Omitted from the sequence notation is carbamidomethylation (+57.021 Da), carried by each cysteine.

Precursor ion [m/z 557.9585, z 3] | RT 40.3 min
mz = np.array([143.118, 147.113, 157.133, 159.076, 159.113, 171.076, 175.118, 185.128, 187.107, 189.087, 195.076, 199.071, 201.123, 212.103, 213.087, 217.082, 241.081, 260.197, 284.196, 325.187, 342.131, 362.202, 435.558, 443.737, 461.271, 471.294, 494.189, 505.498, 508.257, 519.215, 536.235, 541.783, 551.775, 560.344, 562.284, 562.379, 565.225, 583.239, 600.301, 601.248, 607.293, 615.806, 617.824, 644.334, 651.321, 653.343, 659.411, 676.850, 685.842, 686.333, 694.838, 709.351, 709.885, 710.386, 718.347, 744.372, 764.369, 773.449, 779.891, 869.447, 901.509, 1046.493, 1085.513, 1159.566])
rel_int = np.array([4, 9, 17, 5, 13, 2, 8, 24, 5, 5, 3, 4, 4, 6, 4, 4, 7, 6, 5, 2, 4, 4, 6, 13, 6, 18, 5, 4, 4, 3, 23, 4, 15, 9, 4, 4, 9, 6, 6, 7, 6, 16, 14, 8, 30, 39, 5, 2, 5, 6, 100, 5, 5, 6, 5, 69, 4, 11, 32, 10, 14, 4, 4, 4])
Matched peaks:
175.118 y1
443.737 y7^2
508.257 y8^2
551.775 y9^2
615.806 y10^2
651.321 y11^2
694.838 y12^2
744.372 y13^2
779.891 y14^2
185.128 b2
284.196 b3
869.447 y7-NH3
1085.513 y9-NH3
607.293 y10-NH3^2
157.133 a2
159.076 internal-SA
159.113 internal-VS-CO
187.107 internal-VS
189.087 internal-SE-CO
199.071 internal-SE-H2O
217.082 internal-SE
Suggested sequence: LAVSAQSEPARVQCR - almost certain, 99%
Chemical formula: C68H118N24O23S | Precursor error: +0.9 ppm | Protein match: Small subunit processome component 20 homolog (UTP20, O75691) | Position in protein: 2251-2265 | Protein's organism: Homo sapiens | Neutral mass: 1670.854 Da | Order not fixed by the main ion series: P9-C14

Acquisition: The sample is from Homo sapiens. Experimental condition: strain: NB4; material: cells; medium: RPMI-1640; method: label-free nanoLC-MS/MS, Q Exactive, Top10 HCD. The digesting enzyme was trypsin. These are HCD spectra.